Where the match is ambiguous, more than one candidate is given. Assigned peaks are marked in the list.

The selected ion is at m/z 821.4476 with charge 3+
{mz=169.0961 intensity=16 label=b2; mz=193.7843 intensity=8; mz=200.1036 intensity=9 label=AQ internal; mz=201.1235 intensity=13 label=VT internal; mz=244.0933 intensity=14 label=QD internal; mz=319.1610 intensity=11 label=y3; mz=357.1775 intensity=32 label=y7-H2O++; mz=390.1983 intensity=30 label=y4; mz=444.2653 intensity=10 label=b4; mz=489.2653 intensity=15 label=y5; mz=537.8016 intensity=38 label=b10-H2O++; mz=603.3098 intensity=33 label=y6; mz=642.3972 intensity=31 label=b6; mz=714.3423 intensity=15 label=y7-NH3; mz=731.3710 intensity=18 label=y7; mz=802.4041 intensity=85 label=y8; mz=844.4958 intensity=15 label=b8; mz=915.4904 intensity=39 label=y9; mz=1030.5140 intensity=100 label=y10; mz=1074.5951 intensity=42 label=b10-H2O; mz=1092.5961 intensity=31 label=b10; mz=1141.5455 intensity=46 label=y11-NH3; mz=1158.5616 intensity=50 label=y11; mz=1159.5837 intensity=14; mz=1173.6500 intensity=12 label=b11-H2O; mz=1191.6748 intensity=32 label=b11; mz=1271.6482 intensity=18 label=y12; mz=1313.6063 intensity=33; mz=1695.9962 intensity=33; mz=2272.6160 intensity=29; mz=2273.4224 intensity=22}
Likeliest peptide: APFKVVTTFTVIQDIAQNVAGDK
Match probability: 99%
Mods: none; Share of listed intensity explained: 85%; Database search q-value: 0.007; Precursor neutral mass: 2461.321 Da; Residues the ladder does not order: A1-P2, F3-K4, F9-T10, G21-K23

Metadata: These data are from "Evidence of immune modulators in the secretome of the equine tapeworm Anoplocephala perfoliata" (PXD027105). Protease for the digest: trypsin. Analysis was carried out on Q Exactive HF.